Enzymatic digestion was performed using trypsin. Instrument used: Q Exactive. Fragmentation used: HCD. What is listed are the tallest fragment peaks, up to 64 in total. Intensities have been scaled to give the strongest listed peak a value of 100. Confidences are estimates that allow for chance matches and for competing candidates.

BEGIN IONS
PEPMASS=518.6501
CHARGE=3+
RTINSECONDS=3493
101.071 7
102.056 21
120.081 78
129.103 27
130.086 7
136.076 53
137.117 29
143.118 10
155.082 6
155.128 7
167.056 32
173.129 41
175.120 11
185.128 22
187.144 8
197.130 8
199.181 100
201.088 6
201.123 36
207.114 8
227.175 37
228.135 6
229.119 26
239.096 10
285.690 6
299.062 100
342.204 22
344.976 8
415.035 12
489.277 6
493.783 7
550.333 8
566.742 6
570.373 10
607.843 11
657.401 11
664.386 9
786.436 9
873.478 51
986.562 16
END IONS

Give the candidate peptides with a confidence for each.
{"IILDLISESPIKGR": "very high"}

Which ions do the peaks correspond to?
102.056 (immonium E); 175.120 (y_1); 199.181 (a_2); 227.175 (b_2); 285.690 (y_5++); 342.204 (internal ILD); 493.783 (y_9++); 550.333 (y_10++); 570.373 (y_5); 607.843 (y_11++); 657.401 (y_6); 664.386 (y_12++); 786.436 (y_7); 873.478 (y_8); 986.562 (y_9)